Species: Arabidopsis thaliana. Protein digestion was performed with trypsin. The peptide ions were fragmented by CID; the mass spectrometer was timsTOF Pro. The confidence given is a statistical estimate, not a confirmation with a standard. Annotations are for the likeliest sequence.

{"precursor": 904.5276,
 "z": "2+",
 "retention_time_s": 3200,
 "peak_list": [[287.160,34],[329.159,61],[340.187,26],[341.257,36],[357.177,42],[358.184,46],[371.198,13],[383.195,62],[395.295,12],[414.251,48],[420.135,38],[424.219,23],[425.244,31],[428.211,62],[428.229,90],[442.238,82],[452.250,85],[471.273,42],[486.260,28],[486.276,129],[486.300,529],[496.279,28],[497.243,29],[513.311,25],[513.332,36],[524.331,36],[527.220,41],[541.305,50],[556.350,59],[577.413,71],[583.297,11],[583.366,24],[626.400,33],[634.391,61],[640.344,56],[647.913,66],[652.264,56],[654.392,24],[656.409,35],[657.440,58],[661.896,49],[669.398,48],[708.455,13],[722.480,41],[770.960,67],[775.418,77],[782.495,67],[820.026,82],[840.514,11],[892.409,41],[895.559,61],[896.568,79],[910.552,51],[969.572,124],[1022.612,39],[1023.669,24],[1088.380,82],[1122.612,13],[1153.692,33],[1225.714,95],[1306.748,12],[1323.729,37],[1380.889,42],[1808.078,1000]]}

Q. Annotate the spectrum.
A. 357.177: b4+; 371.198: internal DAAL; 428.211: b5+; 486.300: y4+; 513.311: a6+; 541.305: b6+; 634.391: y11++; 654.392: b7+; 656.409: y6+; 661.896: b13++; 910.552: b9+; 969.572: y9+; 1380.889: y12+; 1808.078: parent+

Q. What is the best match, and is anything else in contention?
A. AVDAALIK(cam)AIEAVPELK
Assignment confidence: fairly confident

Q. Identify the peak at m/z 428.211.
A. At m/z 428.211 the ion is b5+, which denotes the first 5 residues (AVDAA), charge 1+.

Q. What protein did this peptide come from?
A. Large ribosomal subunit protein eL6y (RPL6B, Q9C9C6), residues 197 to 213 (not unique: other genes encoding it, 4).

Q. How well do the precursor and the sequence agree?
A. Error in ppm: -2.7 (calculated m/z 904.5300).